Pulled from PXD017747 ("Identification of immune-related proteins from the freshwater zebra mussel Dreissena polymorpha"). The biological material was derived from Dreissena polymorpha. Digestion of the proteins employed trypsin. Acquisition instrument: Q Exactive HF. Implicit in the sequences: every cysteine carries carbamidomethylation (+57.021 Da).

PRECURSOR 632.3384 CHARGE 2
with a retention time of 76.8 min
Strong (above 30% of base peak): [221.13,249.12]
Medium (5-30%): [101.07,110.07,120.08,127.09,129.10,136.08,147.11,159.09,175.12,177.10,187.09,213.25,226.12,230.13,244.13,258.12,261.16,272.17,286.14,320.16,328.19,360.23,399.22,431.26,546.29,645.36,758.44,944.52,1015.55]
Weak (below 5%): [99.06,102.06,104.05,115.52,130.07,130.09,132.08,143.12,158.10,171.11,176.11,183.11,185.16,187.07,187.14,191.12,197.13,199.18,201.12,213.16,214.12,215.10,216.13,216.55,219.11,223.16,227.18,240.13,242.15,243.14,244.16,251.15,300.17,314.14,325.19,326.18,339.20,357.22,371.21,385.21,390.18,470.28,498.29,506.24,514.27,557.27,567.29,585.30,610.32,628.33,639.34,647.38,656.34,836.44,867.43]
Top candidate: TFAWLVDAVNK - near certain, 99%
PTMs: none | Chemical formula: C60H90N14O16 | Theoretical neutral mass: 1262.6659 Da | Mass error: -2.9 ppm | Matched intensity: 77% | Cleavages seen: 9 of 10 | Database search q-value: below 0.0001 | Protein match: Uncharacterized protein (DPMN_102110, A0A9D4LJX8) | Protein positions: 320-330 | Observed mass: 1262.662 Da | Residues the ladder does not order: T1-F2
Annotated peaks: {"147.11": "y1", "261.16": "y2", "360.23": "y3", "431.26": "y4", "546.29": "y5", "645.36": "y6", "758.44": "y7", "944.52": "y8", "1015.55": "y9", "249.12": "b2", "320.16": "b3", "506.24": "b4", "129.10": "y1-H2O", "130.09": "y1-NH3", "244.13": "y2-NH3", "628.33": "y6-NH3", "371.21": "y7-NH3^2", "221.13": "a2", "143.12": "internal AV-CO", "171.11": "internal AV", "185.16": "internal LV-CO", "187.07": "internal DA", "191.12": "internal FA-CO", "213.16": "internal LV", "214.12": "internal VN", "215.10": "internal VD", "219.11": "internal FA", "230.13": "internal AW-CO", "258.12": "internal AW", "272.17": "internal WL-CO", "286.14": "internal VDA", "300.17": "internal WL", "328.19": "internal LVD", "385.21": "internal VDAV", "399.22": "internal LVDA", "120.08": "immonium F", "159.09": "immonium W"}